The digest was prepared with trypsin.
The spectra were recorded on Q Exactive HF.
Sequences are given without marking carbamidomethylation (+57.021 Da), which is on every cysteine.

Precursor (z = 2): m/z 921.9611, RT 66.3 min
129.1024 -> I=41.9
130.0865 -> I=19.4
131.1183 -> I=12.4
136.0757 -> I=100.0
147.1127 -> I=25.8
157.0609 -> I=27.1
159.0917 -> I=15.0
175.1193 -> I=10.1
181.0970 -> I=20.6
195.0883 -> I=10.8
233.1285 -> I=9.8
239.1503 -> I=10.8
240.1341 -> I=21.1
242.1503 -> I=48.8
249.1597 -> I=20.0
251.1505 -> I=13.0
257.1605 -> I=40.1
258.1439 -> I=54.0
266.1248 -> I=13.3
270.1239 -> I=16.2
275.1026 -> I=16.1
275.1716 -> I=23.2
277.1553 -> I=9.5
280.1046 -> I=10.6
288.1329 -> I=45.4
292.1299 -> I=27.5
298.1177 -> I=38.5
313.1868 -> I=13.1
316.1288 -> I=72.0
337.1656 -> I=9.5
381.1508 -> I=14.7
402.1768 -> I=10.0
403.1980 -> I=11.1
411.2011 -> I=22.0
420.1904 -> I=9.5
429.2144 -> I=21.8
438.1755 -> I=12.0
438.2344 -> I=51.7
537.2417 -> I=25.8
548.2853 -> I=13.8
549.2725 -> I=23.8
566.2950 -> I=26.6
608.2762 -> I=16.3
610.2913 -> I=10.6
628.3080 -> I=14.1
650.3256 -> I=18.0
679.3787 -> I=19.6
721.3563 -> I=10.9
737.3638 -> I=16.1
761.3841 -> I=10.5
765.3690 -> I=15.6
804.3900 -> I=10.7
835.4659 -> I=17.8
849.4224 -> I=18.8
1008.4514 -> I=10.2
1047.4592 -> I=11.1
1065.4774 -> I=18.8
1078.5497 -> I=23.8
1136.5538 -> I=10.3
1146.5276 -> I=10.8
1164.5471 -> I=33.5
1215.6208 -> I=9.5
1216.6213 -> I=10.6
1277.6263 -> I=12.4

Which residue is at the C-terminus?
K, lysine.

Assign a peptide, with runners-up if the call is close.
EWLQAHGAN[+0.9840]GVIQYQK
Estimated probability: 0.95

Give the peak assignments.
y(1) at 147.1127 | y(2) at 275.1716 | y(3) at 438.2344 | y(4) at 566.2950 | y(5) at 679.3787 | y(7) at 835.4659 | y(10) at 1078.5497 | y(11) at 1215.6208 | b(2) at 316.1288 | b(3) at 429.2144 | b(5) at 628.3080 | b(6) at 765.3690 | b(9) at 1008.4514 | b(10) at 1065.4774 | b(11) at 1164.5471 | b(12) at 1277.6263 | y(1)-H2O at 129.1024 | y(1)-NH3 at 130.0865 | y(2)-H2O at 257.1605 | y(2)-NH3 at 258.1439 | y(4)-H2O at 548.2853 | y(4)-NH3 at 549.2725 | b(2)-H2O at 298.1177 | b(3)-H2O at 411.2011 | b(5)-H2O at 610.2913 | b(10)-H2O at 1047.4592 | b(11)-H2O at 1146.5276 | a(2) at 288.1329 | a(11) at 1136.5538 | internal-HG at 195.0883 | internal-LQ at 242.1503 | internal-AHG at 266.1248 | internal-QY at 292.1299 | internal-LQA at 313.1868 | internal-HGAN[+0.9840] at 381.1508 | internal-QYQ at 420.1904 | immonium Y at 136.0757 | immonium W at 159.0917 | y(11) M+1 at 1216.6213